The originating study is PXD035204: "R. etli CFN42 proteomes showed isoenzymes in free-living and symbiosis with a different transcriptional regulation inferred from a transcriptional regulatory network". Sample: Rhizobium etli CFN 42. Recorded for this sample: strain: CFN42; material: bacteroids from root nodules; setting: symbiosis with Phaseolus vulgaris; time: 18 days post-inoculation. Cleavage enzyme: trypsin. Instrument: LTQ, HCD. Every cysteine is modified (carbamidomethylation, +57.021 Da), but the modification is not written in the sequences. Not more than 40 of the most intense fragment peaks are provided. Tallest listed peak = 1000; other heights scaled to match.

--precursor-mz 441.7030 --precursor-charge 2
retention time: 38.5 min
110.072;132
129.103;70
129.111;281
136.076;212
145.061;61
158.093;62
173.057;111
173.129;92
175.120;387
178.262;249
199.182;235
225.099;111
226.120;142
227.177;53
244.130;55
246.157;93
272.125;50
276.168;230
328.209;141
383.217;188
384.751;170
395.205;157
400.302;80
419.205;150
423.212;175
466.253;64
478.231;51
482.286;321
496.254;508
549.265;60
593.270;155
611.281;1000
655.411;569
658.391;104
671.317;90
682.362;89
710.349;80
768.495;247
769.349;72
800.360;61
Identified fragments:
- 136.076: immonium Y
- 145.061: a2
- 158.093: y1-NH3
- 173.057: b2
- 175.120: y1
- 244.130: a3
- 272.125: b3
- 395.205: y3
- 496.254: y4
- 593.270: y5-H2O
- 611.281: y5
- 710.349: y6
Top candidate: DGVDTGYR
Chance of being right: 99%
Formula: C36H55N11O15
Precursor mass error: +4.0 ppm
Share of listed intensity explained: 40%
Backbone bonds with an ion: 5 of 7
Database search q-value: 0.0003
Organism: Rhizobium etli
Measured neutral mass: 881.391 Da
Order not fixed by the main ion series: D1-G2, G6-Y7